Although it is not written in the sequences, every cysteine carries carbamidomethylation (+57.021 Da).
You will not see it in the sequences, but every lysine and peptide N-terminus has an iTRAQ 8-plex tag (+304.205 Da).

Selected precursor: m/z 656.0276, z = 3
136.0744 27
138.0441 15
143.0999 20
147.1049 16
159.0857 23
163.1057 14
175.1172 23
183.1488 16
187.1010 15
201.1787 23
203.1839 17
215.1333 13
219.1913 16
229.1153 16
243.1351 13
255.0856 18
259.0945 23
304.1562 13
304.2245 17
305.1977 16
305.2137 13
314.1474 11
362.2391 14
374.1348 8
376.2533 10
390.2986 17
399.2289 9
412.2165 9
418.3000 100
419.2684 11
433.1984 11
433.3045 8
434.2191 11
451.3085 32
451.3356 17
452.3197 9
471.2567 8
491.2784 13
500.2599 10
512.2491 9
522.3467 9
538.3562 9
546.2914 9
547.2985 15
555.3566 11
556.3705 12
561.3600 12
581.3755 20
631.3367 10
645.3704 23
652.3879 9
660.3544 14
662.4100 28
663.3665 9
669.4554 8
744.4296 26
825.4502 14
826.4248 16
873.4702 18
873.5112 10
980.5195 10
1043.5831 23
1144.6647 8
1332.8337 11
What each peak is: y1 = 175.1172, y2 = 304.1562, y3 = 433.1984, y4 = 546.2914, y6 = 744.4296, y7 = 873.4702, y9 = 1043.5831, b1 = 418.3000, b3 = 662.4100, b6 = 980.5195, a1 = 390.2986, cleaved tag = 305.2137
Possible sequences: {"LPFCTGLEVVLEER": "firm"}
Mods: only the fixed ones
Molecular formula: C81[13C]7H144N21[15N]O26S
Calculated monoisotopic mass: 1965.0548 Da
Error: +3.1 ppm
Explained intensity: 29%
Bond coverage: 10 of 13
Order not shown by the fragments: P2-F3, C4-T5

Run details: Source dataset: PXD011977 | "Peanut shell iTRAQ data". The sample comes from Arachis hypogaea. Sample details: run type: fraction series; material: shell; extract: high-pH reversed-phase peptide fraction; itraq channels: mixed treatment conditions. The proteins had been digested by trypsin. Acquisition instrument: TripleTOF 5600.